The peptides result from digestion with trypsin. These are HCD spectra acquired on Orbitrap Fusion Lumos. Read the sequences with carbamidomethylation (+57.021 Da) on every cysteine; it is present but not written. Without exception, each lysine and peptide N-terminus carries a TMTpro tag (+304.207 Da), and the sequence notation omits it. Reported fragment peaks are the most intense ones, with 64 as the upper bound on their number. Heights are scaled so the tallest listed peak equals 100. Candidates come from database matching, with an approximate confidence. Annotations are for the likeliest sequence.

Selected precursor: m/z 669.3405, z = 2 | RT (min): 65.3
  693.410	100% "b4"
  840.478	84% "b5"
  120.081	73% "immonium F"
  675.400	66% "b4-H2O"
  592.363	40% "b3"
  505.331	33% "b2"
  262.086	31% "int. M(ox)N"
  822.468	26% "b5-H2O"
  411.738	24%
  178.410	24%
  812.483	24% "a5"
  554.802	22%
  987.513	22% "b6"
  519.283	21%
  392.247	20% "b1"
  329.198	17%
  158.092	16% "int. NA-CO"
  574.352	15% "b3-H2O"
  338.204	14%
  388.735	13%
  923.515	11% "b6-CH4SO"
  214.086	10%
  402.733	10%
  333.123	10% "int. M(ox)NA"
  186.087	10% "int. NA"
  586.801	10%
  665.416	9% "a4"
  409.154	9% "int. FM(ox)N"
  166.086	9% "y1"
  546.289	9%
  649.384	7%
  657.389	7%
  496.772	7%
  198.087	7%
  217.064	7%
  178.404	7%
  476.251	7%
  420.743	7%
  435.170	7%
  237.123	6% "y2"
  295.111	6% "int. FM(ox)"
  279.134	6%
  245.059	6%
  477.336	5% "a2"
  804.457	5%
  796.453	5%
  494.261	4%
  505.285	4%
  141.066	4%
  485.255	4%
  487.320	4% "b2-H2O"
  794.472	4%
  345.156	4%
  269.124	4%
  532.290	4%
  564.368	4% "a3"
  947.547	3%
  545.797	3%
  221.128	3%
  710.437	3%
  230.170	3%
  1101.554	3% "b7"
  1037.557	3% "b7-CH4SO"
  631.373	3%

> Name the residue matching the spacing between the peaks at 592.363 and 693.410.
Delta = 101.047; match: threonine (T) (residue mass 101.048).

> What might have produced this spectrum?
SLSTFM(ox)NAF, 0.99

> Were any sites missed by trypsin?
None were missed.

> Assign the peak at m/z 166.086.
Assignment for m/z 166.086: y1, i.e. the last residue (F), charge 1+.

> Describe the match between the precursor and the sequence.
The error is +0.5 ppm, given a calculated m/z of 669.3402.

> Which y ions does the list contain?
y1 and y2.